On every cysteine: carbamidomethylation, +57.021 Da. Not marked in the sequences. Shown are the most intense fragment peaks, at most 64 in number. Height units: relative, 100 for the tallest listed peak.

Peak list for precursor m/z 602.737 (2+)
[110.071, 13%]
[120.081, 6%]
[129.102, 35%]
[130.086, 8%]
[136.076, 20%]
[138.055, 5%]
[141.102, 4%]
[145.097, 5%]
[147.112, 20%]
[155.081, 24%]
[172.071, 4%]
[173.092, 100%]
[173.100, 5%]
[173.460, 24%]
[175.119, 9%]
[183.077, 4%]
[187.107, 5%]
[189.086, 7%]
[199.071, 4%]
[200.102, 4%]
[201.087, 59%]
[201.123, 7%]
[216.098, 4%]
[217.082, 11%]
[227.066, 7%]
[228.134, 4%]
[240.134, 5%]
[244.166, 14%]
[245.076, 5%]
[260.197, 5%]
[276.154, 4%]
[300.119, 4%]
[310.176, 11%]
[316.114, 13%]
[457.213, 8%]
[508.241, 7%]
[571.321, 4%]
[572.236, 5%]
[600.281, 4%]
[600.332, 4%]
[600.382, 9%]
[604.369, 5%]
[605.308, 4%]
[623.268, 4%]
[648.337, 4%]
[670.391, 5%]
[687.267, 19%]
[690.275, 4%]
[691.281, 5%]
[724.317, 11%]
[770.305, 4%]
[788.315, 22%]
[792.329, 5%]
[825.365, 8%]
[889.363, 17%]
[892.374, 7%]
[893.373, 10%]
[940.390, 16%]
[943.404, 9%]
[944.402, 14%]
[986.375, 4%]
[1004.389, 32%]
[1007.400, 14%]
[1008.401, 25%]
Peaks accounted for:
a2	173.092
b2	201.087
y1-H2O	129.102
y8	1004.389
y6	788.315
immonium Y	136.076
y1	147.112
y5	687.267
y7	889.363
y8-CH4SO	940.390
b3	316.114
int. DT	217.082
y6-CH4SO	724.317
y2	310.176
y7-CH4SO	825.365
y1-NH3	130.086
y3	457.213
int. DT-CO	189.086
int. ED-H2O	227.066
y4-CH4SO	508.241
int. ED	245.076
y4	572.236
y8-H2O	986.375
y5-CH4SO	623.268
int. DT-H2O	199.071
y6-H2O	770.305
b2-H2O	183.077
Top candidate: AEDTTDDM[Oxidation]YK, probability 0.99
Molecular formula: C48H73N11O23S
Calculated monoisotopic mass: 1203.4601 Da
Backbone bonds with an ion: 8 of 9
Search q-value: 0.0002
Neutral mass: 1203.459 Da
Order not fixed by the main ion series: A1-E2

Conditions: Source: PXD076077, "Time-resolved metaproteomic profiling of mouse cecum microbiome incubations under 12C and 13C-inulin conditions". For digestion, trypsin was used. How were the spectra acquired? On Orbitrap Fusion, using HCD.